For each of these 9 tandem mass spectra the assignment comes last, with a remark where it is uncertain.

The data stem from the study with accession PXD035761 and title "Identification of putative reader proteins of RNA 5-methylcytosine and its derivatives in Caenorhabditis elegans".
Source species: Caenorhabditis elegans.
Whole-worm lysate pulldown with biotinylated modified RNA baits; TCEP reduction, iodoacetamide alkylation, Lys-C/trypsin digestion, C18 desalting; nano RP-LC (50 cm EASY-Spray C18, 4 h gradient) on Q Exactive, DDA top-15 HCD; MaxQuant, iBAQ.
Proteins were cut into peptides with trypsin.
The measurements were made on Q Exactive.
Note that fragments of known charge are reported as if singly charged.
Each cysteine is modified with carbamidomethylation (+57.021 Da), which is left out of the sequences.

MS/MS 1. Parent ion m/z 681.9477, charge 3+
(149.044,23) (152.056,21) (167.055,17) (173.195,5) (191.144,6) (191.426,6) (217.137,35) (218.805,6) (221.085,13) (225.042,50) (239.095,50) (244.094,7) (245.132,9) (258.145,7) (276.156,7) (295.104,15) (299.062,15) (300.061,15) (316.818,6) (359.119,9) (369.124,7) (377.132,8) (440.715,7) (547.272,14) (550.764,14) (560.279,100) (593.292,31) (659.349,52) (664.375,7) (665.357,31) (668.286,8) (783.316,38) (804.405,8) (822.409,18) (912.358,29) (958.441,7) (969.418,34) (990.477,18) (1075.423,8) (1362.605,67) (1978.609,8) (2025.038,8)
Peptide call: KSDYVSSSDYEN[Deamidated]NYDEK [fairly confident]; or KSDYVSSSDYENN[Deamidated]YDEK [doubtful]
Same sequence; the site is what is uncertain.
Elemental formula: C86H122N20O38
Peak assignments for the first candidate:
y2: 276.156
y5: 668.286
y6: 783.316
y7: 912.358
y8: 1075.423
b5: 593.292
b9: 969.418
y2-H2O: 258.145

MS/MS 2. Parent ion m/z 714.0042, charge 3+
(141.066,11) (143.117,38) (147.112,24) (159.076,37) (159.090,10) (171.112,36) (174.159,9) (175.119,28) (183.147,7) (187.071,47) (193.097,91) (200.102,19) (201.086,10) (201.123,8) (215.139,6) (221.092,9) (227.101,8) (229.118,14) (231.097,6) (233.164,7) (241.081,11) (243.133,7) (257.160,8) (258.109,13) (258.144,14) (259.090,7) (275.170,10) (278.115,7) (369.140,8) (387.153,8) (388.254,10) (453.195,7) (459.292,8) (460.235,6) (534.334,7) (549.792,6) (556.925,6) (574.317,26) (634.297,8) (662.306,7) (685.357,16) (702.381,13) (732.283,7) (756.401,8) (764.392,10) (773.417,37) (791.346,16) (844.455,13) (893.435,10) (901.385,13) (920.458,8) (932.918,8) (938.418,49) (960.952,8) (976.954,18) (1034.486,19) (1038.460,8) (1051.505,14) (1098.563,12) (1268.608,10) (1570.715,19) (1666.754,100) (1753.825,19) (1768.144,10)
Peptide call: GYGFVHFETEEAAQN[Deamidated]AIQK [confident]
Elemental formula: C96H138N24O32
Peak assignments:
y1: 147.112
y2: 275.170
y3: 388.254
y4: 459.292
y5: 574.317
y6: 702.381
y7: 773.417
y8: 844.455
b2: 221.092
b3: 278.115
b9: 1038.460
y2-H2O: 257.160
y2-NH3: 258.144
y6-NH3: 685.357
y7-NH3: 756.401
a2: 193.097

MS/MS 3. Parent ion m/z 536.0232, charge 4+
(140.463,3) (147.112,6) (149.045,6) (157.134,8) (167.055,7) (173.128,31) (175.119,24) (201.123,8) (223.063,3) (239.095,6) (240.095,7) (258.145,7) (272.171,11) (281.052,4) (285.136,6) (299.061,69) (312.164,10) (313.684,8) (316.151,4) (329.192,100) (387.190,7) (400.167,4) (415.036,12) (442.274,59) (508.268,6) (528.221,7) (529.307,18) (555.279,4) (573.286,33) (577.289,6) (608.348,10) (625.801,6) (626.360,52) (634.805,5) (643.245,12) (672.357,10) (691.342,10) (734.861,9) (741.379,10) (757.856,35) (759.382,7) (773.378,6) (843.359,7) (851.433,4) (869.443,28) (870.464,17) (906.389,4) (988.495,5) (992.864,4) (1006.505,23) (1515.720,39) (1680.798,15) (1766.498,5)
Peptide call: KLDSEVSIDFHGADPSLGPR as its M+1 isotope [confident]
Elemental formula: C93H146N26O32
Peak assignments:
y1: 175.119
y2: 272.171
y3: 329.192
y4: 442.274
y5: 529.307
y6: 626.360
y6²⁺: 313.684
y7: 741.379
y9: 869.443
y10: 1006.505
y11²⁺: 577.289
y12²⁺: 634.805
y13²⁺: 691.342
y14²⁺: 734.861
b5: 573.286
b6: 672.357
b7: 759.382
b14²⁺: 757.856
y3-NH3: 312.164
y6-H2O: 608.348
y9-H2O: 851.433
y10-H2O: 988.495
y12-H2O²⁺: 625.801
b5-H2O: 555.279
b16-H2O: 1680.798
internal SI-CO: 173.128
internal SI: 201.123
internal SLG: 258.145
internal FH: 285.136
internal LDS: 316.151

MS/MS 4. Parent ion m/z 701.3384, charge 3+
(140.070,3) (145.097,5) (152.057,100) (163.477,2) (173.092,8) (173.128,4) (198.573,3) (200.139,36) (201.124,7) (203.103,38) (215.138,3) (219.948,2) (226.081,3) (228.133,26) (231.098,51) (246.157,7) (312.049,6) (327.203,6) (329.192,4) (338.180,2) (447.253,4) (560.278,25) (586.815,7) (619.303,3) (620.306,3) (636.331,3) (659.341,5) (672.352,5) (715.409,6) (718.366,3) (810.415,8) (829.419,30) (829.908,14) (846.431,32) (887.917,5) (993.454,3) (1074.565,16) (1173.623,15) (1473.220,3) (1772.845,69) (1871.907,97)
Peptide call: no peptide assigned

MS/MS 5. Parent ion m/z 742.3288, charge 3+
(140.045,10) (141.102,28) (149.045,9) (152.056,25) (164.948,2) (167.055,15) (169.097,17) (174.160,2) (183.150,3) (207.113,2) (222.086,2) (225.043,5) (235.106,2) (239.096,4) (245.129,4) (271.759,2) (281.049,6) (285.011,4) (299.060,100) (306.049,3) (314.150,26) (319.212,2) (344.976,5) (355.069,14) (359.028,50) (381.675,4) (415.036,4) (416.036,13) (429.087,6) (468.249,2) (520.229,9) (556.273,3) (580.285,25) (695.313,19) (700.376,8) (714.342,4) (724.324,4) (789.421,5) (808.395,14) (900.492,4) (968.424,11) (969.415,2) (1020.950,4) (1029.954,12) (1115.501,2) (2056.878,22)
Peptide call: APPISDHDYNFCIDYQNR [fairly confident]
Elemental formula: C97H137N27O32S
Peak assignments:
y4: 580.285
y5: 695.313
y6: 808.395
y7: 968.424
y8: 1115.501
y16: 2056.878
b2: 169.097
a2: 141.102

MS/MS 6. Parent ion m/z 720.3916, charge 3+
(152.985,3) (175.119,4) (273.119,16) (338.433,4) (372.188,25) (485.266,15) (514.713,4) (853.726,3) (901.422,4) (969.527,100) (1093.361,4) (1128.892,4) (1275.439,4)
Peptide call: unidentified

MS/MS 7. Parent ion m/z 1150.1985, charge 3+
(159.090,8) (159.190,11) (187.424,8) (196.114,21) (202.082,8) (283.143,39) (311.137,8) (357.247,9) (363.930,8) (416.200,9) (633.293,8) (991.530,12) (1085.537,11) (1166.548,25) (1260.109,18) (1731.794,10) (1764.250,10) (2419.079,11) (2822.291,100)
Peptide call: FYSNIGSCSVYSDDQMIDNLLHDLNTSPIK as its M+2 isotope [doubtful]; or FYSN[Deamidated]IGSCSVYSDDQMIDNLLHDLNTSPIK as its M+1 isotope [doubtful]; or FYSNIGSCSVYSDDQMIDN[Deamidated]LLHDLNTSPIK as its M+1 isotope [doubtful]; or FYSNIGSCSVYSDDQMIDNLLHDLN[Deamidated]TSPIK as its M+1 isotope [doubtful]
Either deamidation, or the instrument picked a heavier isotope.
Peak assignments for the first candidate:
y3: 357.247
y20²⁺: 1166.548
y25: 2822.291
b2: 311.137
a2: 283.143
internal SN: 202.082

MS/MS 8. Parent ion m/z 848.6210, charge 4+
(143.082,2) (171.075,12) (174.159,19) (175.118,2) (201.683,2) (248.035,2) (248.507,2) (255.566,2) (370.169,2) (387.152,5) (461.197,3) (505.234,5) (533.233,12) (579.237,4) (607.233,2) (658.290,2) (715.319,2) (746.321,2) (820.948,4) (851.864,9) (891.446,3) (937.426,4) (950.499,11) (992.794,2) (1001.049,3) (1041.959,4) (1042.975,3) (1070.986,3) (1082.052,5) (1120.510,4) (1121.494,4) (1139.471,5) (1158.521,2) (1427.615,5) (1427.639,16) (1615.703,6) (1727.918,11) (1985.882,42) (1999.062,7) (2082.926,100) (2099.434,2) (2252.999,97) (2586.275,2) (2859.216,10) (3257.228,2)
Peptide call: AGYP[Oxidation]GAP[Oxidation]GTDGYP[Oxidation]GPP[Oxidation]GLSGMP[Oxidation]GHGGDQGFQGAAGR [doubtful]
Peak assignments:
y1: 175.118
y9: 891.446
y12: 1120.510
y15: 1427.639
y17: 1615.703
y18²⁺: 851.864
y21: 1985.882
y22: 2082.926
y22²⁺: 1041.959
y24: 2252.999
y30: 2859.216
b6: 533.233
b12: 1139.471
internal AA: 143.082
internal P[Oxidation]G: 171.075
internal P[Oxidation]GTD: 387.152
internal P[Oxidation]GTDGY: 607.233

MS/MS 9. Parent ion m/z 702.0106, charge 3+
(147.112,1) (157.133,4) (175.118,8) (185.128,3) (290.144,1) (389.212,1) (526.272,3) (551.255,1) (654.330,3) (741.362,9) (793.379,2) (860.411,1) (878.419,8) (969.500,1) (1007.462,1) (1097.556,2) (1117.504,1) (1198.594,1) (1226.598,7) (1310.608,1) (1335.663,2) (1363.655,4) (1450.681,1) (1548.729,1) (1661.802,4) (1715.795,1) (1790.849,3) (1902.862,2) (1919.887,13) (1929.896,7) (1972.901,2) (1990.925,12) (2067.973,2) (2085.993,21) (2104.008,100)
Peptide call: LAEELRQEQEHSQHVDR [fairly confident]
Elemental formula: C86H138N30O32
Peak assignments:
y1: 175.118
y2: 290.144
y3: 389.212
y4: 526.272
y5: 654.330
y6: 741.362
y7: 878.419
y8: 1007.462
y12: 1548.729
y13: 1661.802
y14: 1790.849
y15: 1919.887
y16: 1990.925
b2: 185.128
b8: 969.500
b9: 1097.556
b10: 1226.598
b11: 1363.655
b12: 1450.681
b14: 1715.795
b16: 1929.896
y7-H2O: 860.411
y9-H2O: 1117.504
y15-NH3: 1902.862
y16-H2O: 1972.901
a2: 157.133
a10: 1198.594
a11: 1335.663
precursor: 2104.008